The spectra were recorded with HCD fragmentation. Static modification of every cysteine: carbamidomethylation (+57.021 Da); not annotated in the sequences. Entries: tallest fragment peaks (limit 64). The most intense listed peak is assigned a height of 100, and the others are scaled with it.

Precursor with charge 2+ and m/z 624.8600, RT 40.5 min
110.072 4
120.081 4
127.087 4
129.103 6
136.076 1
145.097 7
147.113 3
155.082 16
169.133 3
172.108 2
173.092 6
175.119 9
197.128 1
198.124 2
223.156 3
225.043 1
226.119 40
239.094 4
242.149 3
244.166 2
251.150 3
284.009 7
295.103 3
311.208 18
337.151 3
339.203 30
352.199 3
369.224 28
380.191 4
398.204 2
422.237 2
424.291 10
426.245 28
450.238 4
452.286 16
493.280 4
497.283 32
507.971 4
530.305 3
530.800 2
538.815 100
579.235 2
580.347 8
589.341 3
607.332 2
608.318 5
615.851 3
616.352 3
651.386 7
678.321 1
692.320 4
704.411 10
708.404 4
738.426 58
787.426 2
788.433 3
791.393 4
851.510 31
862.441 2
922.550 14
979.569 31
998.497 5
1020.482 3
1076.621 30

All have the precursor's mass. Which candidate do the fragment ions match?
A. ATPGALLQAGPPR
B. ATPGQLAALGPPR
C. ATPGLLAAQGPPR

Selected: A, ATPGALLQAGPPR. Per candidate, the matched b and y ions number 13 for A, 9 for B and 9 for C.

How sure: 0.99
Fragment annotation: a2 (145.097) | b2-H2O (155.082) | b2 (173.092) | y1 (175.119) | int(PGA) (226.119) | a3 (242.149) | int(PGAL) (339.203) | y3-NH3 (352.199) | y3 (369.224) | b5-H2O (380.191) | b5 (398.204) | y4 (426.245) | int(PGALL) (452.286) | b6-H2O (493.280) | y5 (497.283) | y11-NH3²⁺ (530.305) | y11²⁺ (538.815) | int(PGALLQ) (580.347) | y12²⁺ (589.341) | y6-NH3 (608.318) | p-H2O²⁺ (615.851) | p-H2O²⁺ isotope (616.352) | y7 (738.426) | y8 (851.510) | y9 (922.550) | y10 (979.569) | y11 (1076.621)